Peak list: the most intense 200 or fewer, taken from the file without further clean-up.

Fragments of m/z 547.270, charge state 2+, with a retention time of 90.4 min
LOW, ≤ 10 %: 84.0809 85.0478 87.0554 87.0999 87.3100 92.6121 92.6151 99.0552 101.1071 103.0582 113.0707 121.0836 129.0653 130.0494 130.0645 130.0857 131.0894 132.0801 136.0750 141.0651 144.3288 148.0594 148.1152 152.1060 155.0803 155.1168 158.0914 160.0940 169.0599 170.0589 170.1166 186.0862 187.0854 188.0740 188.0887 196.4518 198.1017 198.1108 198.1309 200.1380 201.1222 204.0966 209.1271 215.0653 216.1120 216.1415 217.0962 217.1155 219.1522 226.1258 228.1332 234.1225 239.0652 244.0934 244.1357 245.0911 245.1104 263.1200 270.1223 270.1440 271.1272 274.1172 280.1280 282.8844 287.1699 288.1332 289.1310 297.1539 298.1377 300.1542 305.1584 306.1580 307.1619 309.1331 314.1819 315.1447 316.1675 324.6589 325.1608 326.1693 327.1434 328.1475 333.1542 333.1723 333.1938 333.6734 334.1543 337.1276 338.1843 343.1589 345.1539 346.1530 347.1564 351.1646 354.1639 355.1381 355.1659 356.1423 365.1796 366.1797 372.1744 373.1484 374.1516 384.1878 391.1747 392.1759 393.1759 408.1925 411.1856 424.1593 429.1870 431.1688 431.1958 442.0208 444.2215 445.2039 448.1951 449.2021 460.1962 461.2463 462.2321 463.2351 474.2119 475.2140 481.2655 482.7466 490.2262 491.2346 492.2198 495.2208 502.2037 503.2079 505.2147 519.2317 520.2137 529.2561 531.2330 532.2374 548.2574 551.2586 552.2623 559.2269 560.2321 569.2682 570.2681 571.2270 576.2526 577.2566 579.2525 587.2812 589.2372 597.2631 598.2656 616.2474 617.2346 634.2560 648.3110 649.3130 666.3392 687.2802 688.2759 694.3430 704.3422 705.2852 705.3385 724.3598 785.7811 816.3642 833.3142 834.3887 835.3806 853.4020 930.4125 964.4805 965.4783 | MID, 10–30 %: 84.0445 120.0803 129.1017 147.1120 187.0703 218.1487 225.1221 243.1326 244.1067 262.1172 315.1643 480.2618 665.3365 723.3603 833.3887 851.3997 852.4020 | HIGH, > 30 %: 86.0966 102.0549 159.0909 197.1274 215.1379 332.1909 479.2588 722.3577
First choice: ELEGWFNAK
Estimated confidence: 0.99
Modified residues: none; Theoretical neutral mass: 1092.5240 Da; Intensity explained: 79%; Bonds covered: 8 of 8; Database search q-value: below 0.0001; Order not shown by the fragments: none
Matched peaks: y1 (147.1120); y2 (218.1487); y3 (332.1909); y4 (479.2588); y5 (665.3365); y5++ (333.1723); y6 (722.3577); y7 (851.3997); y8 (964.4805); y8++ (482.7466); b2 (243.1326); b3 (372.1744); y1-H2O (129.1017); y1-NH3 (130.0857); y2-H2O (200.1380); y2-NH3 (201.1222); y3-H2O (314.1819); y3-NH3 (315.1643); y4-H2O (461.2463); y4-NH3 (462.2321); y5-NH3 (648.3110); y5-NH3++ (324.6589); y6-NH3 (705.3385); y7-H2O (833.3887); b2-H2O (225.1221); b3-H2O (354.1639); b4-H2O (411.1856); b5-H2O (597.2631); a1 (102.0549); a2 (215.1379); int NA-CO (158.0914); int EG-H2O (169.0599); int NA (186.0862); int EG (187.0703); int GW-CO (216.1120); int FN-CO (234.1225); int GW (244.1067); int FN (262.1172); int LEG (300.1542); int WF-CO (306.1580); int FNA (333.1542); int WF (334.1543); int EGW-H2O (355.1381); int EGW (373.1484); int GWF (391.1747); int WFN (448.1951); int GWFN (505.2147); int WFNA (519.2317); int EGWF (520.2137); imm E-H2O (84.0445); imm K-NH3 (84.0809); imm L/I (86.0966); imm N (87.0554); imm K (101.1071); imm F (120.0803); imm W (159.0909); imm E-H2O isotope (85.0478); imm L/I isotope (87.0999); a1 isotope (103.0582); imm F isotope (121.0836); y1-NH3 isotope (131.0894); y1 isotope (148.1152); imm W isotope (160.0940); int EG isotope (188.0740); a2 isotope (216.1415); int GW-CO isotope (217.1155); y2 isotope (219.1522); b2-H2O isotope (226.1258); b2 isotope (244.1357); int GW isotope (245.1104); int FN isotope (263.1200); int WF-CO isotope (307.1619); y3-NH3 isotope (316.1675); y5-NH3++ isotope (325.1608); y3 isotope (333.1938); y5++ isotope (333.6734); b3-H2O isotope (355.1659); int EGW-H2O isotope (356.1423); int EGW isotope (374.1516); int GWF isotope (392.1759); int WFN isotope (449.2021); y4-NH3 isotope (463.2351); y4 isotope (480.2618); y4 2nd isotope (481.2655); b5-H2O isotope (598.2656); y5-NH3 isotope (649.3130); y5 isotope (666.3392); y6 isotope (723.3603); y6 2nd isotope (724.3598); y7-H2O isotope (834.3887); y7 isotope (852.4020); y7 2nd isotope (853.4020); y8 isotope (965.4783)

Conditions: The biological source of the sample is Sparus aurata. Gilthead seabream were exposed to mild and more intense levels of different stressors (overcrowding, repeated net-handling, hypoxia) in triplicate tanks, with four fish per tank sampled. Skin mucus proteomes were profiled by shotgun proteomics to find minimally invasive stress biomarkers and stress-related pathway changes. Recorded for this sample: material: skin mucus; treatment: hypoxia. enzyme=trypsin. Measured on Q Exactive.